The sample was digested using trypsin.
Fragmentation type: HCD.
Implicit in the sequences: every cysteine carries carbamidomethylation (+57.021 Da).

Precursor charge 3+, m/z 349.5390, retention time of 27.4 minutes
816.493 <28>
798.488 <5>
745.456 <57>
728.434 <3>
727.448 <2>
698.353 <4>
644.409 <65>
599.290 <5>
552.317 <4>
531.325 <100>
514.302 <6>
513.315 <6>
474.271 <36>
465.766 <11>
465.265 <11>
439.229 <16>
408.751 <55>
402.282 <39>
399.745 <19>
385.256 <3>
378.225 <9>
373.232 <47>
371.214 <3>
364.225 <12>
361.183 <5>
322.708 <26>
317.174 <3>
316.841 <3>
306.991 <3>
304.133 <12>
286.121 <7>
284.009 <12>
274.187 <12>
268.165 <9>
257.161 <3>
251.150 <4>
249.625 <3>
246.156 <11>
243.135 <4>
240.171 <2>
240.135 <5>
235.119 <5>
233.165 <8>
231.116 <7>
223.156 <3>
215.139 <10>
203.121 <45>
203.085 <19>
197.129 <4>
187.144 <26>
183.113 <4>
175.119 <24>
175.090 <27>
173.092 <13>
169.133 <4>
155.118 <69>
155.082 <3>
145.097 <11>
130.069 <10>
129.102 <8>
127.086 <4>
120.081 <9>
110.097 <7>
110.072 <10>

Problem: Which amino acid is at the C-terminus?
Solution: It is arginine (R).

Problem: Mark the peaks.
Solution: 531.325 y4 | 644.409 y5 | 745.456 y6 | 408.751 y7^2 | 373.232 y6^2 | 203.121 a2 | 402.282 y3 | 474.271 y8^2 | 816.493 y7 | 175.090 int(MA-28) | 187.144 int(TI-28) | 322.708 y5^2 | 175.119 y1 | 203.085 int(MA) | 399.745 y7-18^2 | 173.092 int(AT) | 364.225 y6-18^2 | 274.187 y2 | 304.133 int(MAT) | 145.097 int(AT-28) | 465.766 y8-18^2 M+1 | 465.265 y8-18^2 | 215.139 int(TI) | 286.121 int(MAT-18) | 231.116 b2 | 513.315 y4-18 | 514.302 y4-17 | 798.488 y7-18 | 243.135 int(IE) | 197.129 int(TI-18) | 728.434 y6-17 | 257.161 y2-17 | 155.082 int(AT-18) | 385.256 y3-17 | 727.448 y6-18

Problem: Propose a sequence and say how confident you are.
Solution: VMATIEKVR, probability 99%

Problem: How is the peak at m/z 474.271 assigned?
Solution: The ion observed at m/z 474.271 is y8^2. It represents the last 8 residues (MATIEKVR), charge 2+.

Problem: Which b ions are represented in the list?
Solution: b2.

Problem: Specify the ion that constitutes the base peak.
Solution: The signal at m/z 531.325 corresponds to y4, namely the last 4 residues (EKVR), charge 1+.